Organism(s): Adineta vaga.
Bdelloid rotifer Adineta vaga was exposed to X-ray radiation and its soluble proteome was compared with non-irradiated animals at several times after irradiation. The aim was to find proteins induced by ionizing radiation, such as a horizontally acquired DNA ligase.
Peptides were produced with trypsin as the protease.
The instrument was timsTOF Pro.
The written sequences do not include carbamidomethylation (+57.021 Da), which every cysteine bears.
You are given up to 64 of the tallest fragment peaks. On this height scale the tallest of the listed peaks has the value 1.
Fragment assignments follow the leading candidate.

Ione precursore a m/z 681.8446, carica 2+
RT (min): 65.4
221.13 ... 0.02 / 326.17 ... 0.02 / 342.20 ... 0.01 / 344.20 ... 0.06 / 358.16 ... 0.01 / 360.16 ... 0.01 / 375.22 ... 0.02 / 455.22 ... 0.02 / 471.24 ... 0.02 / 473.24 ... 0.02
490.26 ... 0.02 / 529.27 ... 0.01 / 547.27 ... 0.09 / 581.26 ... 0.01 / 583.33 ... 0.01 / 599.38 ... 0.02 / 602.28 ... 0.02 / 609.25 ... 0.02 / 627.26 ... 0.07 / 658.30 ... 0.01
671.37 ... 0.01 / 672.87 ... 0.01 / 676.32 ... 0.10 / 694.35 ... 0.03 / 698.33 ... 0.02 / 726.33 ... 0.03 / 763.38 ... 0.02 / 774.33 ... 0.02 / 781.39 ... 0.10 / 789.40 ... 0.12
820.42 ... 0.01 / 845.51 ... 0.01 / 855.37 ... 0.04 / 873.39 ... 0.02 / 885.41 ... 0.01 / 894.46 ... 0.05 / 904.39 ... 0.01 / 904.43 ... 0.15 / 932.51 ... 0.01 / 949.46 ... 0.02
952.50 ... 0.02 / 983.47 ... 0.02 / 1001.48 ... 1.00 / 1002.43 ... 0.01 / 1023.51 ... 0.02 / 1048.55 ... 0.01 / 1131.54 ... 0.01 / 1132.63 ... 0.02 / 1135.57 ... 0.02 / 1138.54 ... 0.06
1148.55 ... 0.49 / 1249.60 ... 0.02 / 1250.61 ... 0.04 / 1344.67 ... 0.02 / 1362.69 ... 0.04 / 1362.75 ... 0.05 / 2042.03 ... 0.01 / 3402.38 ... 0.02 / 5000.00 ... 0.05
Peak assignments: 375.22 is y3 +VEK, 547.27 is y5 +GD, 676.32 is y6 +E, 789.40 is y7 +L, 904.43 is y8 +D, 1001.48 is y9 +P, 1148.55 is y10 +F, 1249.60 is y11 +T, 658.30 is y6-H2O, 983.47 is y9-H2O, 344.20 is b3-H2O, 1362.69 is precursor, 326.17 is internal PDL, 358.16 is internal DLE, 360.16 is internal FPD, 455.22 is internal PDLE, 473.24 is internal FPDL, 627.26 is internal PDLEGD
Putative peptide: LTFPDLEGDVEK
Conf.: very high
Modifications: none
Cleavages seen: 8 of 11
Precursor neutral mass: 1361.675 Da